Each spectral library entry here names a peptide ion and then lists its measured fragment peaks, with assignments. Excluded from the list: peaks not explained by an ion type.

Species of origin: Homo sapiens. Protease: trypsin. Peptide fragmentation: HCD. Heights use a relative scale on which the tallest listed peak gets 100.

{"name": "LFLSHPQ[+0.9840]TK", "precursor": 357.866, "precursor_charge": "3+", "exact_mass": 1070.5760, "mz_values": [84.082, 86.097, 110.072, 120.081, 129.103, 130.087, 147.113, 173.129, 201.123, 225.099, 233.165, 248.161, 261.160, 306.161, 349.678, 406.220, 474.256, 698.348], "intensity_values": [13, 100, 14, 46, 19, 5, 8, 5, 10, 5, 29, 11, 6, 5, 5, 8, 19, 9], "ion": ["immonium K-NH3", "immonium L/I", "immonium H", "immonium F", "y(1)-H2O", "y(1)-NH3", "y(1)", "int. LS-CO", "int. LS", "int. SH", "a(2)", "y(2)", "b(2)", "y(5)++", "y(6)++", "y(7)++", "y(4)", "y(6)"]}
How sure: 99%

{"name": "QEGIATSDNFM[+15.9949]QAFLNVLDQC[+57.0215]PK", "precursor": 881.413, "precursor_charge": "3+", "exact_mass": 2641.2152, "mz_values": [101.072, 120.081, 129.103, 147.113, 228.135, 244.166, 258.109, 276.102, 315.131, 404.197, 411.187, 428.215, 482.227, 499.255, 532.255, 647.283, 760.367, 859.437, 973.480, 1086.566, 1233.633, 1304.671], "intensity_values": [41, 100, 34, 25, 39, 31, 32, 21, 16, 37, 17, 21, 16, 18, 30, 45, 77, 31, 83, 48, 50, 18], "ion": ["a(1)", "immonium F", "y(1)-H2O", "y(1)", "int. LN", "y(2)", "b(2)", "int. M[+15.9949]Q", "b(3)", "y(3)", "b(4)-NH3", "b(4)", "b(5)-NH3", "b(5)", "y(4)", "y(5)", "y(6)", "y(7)", "y(8)", "y(9)", "y(10)", "y(11)"]}
How sure: 99%